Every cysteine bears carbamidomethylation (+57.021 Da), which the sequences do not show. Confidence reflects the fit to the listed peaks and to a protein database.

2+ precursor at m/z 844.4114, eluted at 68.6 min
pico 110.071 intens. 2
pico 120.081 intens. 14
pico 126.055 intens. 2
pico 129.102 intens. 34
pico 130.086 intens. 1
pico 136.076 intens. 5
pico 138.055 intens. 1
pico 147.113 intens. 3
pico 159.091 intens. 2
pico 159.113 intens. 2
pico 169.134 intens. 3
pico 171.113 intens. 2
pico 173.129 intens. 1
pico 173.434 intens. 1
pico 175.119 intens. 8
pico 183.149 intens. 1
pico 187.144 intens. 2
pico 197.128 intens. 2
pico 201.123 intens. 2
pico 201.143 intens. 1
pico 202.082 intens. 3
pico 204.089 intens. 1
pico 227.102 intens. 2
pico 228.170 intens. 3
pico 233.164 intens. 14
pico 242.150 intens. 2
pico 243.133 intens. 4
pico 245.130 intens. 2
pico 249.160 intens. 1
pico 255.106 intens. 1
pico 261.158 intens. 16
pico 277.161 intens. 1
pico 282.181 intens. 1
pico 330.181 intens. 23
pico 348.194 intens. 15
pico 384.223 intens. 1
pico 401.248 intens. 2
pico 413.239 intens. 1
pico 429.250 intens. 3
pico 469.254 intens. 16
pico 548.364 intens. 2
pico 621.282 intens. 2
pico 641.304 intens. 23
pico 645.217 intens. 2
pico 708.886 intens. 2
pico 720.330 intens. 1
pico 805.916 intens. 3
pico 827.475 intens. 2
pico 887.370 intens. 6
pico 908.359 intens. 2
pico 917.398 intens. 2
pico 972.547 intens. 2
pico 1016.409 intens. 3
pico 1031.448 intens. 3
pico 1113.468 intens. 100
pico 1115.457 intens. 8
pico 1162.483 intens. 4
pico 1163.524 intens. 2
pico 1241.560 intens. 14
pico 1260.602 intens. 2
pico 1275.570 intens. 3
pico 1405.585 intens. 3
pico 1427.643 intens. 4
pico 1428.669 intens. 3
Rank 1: FLSVKPEMDGDFFR
Match confidence: high
Lower-ranked matches: -
PTMs: none | Molecular formula: C78H114N18O22S | Mass error: +0.4 ppm | Observed mass: 1686.808 Da | Order not shown by the fragments: F1-L2, M8-D9, G10-D11
Annotated peaks:
m/z 1113.468: y9
m/z 330.181: b3-18
m/z 641.304: y5
m/z 469.254: y3
m/z 261.158: b2
m/z 348.194: b3
m/z 120.081: Imm-F
m/z 1241.560: y10
m/z 233.164: a2
m/z 175.119: y1
m/z 887.370: y7
m/z 1016.409: y8
m/z 429.250: b4-18
m/z 228.170: int VK
m/z 227.102: int PE
m/z 201.123: int LS
m/z 645.217: int PEMDGD
m/z 621.282: y10^2
m/z 173.129: int LS-28

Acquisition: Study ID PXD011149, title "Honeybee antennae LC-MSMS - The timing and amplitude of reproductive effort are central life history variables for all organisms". The biological material was derived from Apis mellifera. The study asks why honey bees selected for royal jelly production raise far more queens, focusing on sensory differences in nurse bees. Antennal proteomes of nurse bees from unselected Italian bees and royal jelly bees (3 colonies each) were compared by label-free quantification. Digestion of the proteins employed trypsin. Acquired on Q Exactive.